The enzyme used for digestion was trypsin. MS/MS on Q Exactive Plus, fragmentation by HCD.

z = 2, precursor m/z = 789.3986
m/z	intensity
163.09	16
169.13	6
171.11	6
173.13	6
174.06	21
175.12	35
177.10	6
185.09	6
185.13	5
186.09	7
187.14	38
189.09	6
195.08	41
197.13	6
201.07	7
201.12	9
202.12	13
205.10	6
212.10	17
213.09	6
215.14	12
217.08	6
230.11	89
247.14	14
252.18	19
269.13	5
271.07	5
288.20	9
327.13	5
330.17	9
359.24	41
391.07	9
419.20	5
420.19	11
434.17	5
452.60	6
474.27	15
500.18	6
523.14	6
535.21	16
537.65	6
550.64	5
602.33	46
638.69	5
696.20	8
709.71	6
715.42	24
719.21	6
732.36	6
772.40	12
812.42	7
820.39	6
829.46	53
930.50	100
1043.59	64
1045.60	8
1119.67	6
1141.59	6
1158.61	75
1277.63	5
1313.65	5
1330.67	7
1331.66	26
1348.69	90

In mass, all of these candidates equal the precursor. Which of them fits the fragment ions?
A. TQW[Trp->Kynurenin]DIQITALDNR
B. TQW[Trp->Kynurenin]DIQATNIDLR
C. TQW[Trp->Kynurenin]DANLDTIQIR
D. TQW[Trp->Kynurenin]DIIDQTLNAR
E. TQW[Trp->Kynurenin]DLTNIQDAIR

Answer E: TQW[Trp->Kynurenin]DLTNIQDAIR. Number of matched b and y ions: 8 for A, 9 for B, 8 for C, 8 for D and 14 for E.

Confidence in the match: strong, 90%
Peak labels:
m/z 175.12: y1
m/z 185.13: int(AI)
m/z 187.14: int(LT-CO)
m/z 197.13: int(LT-H2O)
m/z 202.12: a2
m/z 212.10: b2-H2O
m/z 213.09: b2-NH3
m/z 215.14: int(LT)
m/z 230.11: b2
m/z 288.20: y2
m/z 330.17: int(DLT)
m/z 359.24: y3
m/z 420.19: b3
m/z 434.17: int(QW[Trp->Kynurenin]D)
m/z 474.27: y4
m/z 535.21: b4
m/z 602.33: y5
m/z 715.42: y6
m/z 812.42: y7-NH3
m/z 829.46: y7
m/z 930.50: y8
m/z 1043.59: y9
m/z 1141.59: y10-NH3
m/z 1158.61: y10
m/z 1330.67: y11-H2O
m/z 1331.66: y11-NH3
m/z 1348.69: y11